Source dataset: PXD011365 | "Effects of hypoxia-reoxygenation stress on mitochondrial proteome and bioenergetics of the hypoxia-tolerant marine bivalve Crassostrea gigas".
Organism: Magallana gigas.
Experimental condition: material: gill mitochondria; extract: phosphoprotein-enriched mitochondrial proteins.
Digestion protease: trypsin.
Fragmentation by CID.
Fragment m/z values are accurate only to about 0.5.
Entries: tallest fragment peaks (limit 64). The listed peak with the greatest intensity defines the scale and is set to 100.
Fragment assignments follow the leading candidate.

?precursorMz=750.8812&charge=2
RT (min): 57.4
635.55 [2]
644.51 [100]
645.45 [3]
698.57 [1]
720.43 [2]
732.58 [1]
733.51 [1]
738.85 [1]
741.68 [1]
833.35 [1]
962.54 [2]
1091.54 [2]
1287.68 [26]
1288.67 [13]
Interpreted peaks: y7 = 720.43; y9 = 962.54; y10 = 1091.54; y12 = 1287.68; y12^2 = 644.51; y12-H2O^2 = 635.55; y12 M+1 = 1288.67
Leading candidate: (cam)-GVPVEEIQDTSAAK
P(correct): 35%